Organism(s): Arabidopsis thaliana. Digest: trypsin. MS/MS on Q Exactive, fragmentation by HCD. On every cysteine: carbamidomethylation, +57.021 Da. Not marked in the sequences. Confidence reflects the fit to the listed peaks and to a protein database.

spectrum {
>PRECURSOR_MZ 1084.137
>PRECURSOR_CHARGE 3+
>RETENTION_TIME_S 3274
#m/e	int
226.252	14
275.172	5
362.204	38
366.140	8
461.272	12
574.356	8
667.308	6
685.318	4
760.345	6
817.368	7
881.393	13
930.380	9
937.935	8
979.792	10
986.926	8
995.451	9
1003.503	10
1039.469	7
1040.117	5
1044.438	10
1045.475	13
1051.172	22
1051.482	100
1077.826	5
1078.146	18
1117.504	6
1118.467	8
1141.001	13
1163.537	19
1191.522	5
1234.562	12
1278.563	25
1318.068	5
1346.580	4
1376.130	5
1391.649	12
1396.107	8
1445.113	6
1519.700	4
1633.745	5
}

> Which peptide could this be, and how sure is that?
SEGQTLS(ph)PHREEGENQLDCGNEELVSQK
Certainty: highly likely

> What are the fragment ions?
[(275.172, "y2"), (362.204, "y3"), (461.272, "y4"), (574.356, "y5"), (667.308, "b12-H3PO4²⁺"), (685.318, "b7-H3PO4"), (881.393, "b16-H3PO4²⁺"), (930.380, "b16²⁺"), (937.935, "b17-H3PO4²⁺"), (986.926, "b17²⁺"), (995.451, "b18-H3PO4²⁺"), (1003.503, "y9"), (1044.438, "b18²⁺"), (1051.482, "prec-H3PO4³⁺"), (1078.146, "prec-H2O³⁺"), (1117.504, "y19²⁺"), (1163.537, "y10"), (1234.562, "y21²⁺"), (1278.563, "y11"), (1318.068, "y22²⁺"), (1346.580, "b24-H3PO4²⁺"), (1376.130, "y24-H3PO4²⁺"), (1391.649, "y12"), (1396.107, "b25-H3PO4²⁺"), (1445.113, "b25²⁺"), (1519.700, "y13"), (1633.745, "y14")]

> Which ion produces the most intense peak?
m/z 1051.482: prec-H3PO4³⁺, the whole peptide after loss of phosphoric acid.

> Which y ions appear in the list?
y2, y3, y4, y5, y9, y10, y11, y12, y13, y14, y19, y21 and y22.